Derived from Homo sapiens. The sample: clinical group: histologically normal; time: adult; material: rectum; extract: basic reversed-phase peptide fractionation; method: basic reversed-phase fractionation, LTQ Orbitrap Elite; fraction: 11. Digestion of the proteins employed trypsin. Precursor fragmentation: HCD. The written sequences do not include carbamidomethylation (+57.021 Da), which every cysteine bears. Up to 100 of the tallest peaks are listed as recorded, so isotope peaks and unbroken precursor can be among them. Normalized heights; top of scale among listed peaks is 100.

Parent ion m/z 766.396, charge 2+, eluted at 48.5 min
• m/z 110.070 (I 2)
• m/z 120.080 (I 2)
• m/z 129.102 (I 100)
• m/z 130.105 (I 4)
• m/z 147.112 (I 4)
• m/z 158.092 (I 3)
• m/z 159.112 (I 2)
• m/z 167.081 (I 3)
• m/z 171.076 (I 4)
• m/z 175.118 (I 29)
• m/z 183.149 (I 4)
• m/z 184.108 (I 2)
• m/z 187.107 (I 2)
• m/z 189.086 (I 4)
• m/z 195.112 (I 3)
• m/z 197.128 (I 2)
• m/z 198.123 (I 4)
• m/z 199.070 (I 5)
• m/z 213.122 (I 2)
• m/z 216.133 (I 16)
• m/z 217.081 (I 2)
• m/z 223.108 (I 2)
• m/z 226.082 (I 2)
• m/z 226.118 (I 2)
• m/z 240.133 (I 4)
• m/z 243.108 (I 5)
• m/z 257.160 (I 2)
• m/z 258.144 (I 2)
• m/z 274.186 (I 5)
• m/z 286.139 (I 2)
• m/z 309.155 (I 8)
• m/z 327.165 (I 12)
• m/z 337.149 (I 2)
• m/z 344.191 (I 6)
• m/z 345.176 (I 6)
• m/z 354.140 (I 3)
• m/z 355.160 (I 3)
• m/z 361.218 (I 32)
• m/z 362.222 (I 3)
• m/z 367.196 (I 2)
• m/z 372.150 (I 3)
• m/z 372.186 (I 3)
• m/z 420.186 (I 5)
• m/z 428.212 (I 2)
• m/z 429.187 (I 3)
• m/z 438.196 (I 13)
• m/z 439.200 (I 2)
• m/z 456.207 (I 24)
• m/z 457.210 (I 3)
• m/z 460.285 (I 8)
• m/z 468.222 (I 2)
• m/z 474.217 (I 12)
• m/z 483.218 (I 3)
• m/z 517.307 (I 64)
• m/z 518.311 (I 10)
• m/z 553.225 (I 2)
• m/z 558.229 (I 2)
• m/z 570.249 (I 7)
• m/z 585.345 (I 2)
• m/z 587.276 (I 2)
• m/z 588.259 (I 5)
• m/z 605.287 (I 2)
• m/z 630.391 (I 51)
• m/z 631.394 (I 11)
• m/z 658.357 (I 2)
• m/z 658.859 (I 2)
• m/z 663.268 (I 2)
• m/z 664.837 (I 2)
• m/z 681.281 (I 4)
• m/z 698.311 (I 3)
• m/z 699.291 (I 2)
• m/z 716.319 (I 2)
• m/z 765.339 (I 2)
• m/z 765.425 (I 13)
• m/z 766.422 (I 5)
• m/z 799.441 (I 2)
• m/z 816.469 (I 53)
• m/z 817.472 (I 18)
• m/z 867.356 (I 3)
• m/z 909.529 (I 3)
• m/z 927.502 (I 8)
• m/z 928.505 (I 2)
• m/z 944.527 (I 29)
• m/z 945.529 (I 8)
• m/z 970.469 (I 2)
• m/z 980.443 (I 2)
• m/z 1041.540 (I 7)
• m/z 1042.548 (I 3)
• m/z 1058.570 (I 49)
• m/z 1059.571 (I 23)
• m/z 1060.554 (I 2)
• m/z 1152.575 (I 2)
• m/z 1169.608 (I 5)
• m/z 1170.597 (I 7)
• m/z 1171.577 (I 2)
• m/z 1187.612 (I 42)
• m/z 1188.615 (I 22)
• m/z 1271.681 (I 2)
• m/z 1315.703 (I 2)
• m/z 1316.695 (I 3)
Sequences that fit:
1) ESKENQWLGVSVR (very high)
Mods: none | Elemental formula: C66H106N20O22 | Intensity explained: 72% | Protein: Integrin alpha-7 (ITGA7, Q13683) | Residues: 117-129 | Organism: Homo sapiens | Precursor neutral mass: 1530.777 Da | Order not fixed by the main ion series: E1-S2
Labelled peaks: 158.092: y1-17, 159.112: VS-28 internal, 175.118: y1, 187.107: VS internal, 189.086: a2, 198.123: SK-18 internal, 199.070: b2-18, 216.133: SK internal, 217.081: b2, 240.133: KE-18 internal, 243.108: NQ internal, 257.160: y2-17, 258.144: KE internal, 274.186: y2, 327.165: b3-18, 344.191: y3-17, 345.176: b3, 354.140: ENQ-18 internal, 361.218: y3, 362.222: y3 iso1, 372.150: ENQ internal, 372.186: KEN internal, 429.187: NQW internal, 456.207: b4-18, 457.210: b4-18 iso1, 460.285: y4, 474.217: b4, 517.307: y5, 518.311: y5 iso1, 558.229: ENQW internal, 570.249: b5-18, 588.259: b5, 630.391: y6, 631.394: y6 iso1, 658.357: y11(2+), 658.859: y11(2+) iso1, 698.311: b6-18, 699.291: b6-17, 716.319: b6, 799.441: y7-17, 816.469: y7, 817.472: y7 iso1, 927.502: y8-17, 928.505: y8-17 iso1, 944.527: y8, 945.529: y8 iso1, 1041.540: y9-17, 1042.548: y9-17 iso1, 1058.570: y9, 1059.571: y9 iso1, 1169.608: y10-18, 1171.577: b10, 1187.612: y10, 1188.615: y10 iso1, 1315.703: y11, 1316.695: y11 iso1